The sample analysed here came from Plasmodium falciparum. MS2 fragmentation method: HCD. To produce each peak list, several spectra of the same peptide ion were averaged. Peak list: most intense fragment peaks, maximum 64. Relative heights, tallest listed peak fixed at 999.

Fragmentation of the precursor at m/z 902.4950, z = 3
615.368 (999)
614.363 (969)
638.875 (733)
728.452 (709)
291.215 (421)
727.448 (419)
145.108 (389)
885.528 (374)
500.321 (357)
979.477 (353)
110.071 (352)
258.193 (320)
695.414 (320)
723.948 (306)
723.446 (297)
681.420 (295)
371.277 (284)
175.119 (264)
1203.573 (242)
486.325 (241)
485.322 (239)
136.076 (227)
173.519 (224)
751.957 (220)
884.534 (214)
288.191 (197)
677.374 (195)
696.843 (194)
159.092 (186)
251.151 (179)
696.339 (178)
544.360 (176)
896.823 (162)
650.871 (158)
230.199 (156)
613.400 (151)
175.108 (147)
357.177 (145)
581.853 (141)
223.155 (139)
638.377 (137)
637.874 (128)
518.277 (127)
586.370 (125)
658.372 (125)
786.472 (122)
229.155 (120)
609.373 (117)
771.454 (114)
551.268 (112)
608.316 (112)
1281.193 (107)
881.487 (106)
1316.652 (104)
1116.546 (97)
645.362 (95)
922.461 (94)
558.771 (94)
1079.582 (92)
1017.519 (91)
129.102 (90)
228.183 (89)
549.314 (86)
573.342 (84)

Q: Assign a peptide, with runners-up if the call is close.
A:
#1 (+144.10)-MK(+144.10)NK(+144.10)VENIISHGC(+57.02)NVFINR (prob. 99%)

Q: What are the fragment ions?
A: 638.875 -> b7++ | 145.108 -> whole tag | 979.477 -> y8 | 110.071 -> H immonium | 695.414 -> b8++ | 175.119 -> y1 | 1203.573 -> y10 | 751.957 -> b9++ | 896.823 -> p-NH3+++ | 357.177 -> int(ENI) | 581.853 -> b6++ | 786.472 -> b10-H2O++ | 1316.652 -> y11 | 1116.546 -> y9 | 645.362 -> b3-NH3 | 922.461 -> y7 | 558.771 -> y9++ | 549.314 -> y4 | 573.342 -> b6-NH3++

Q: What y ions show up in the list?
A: y1, y4, y7, y8, y9, y10 and y11.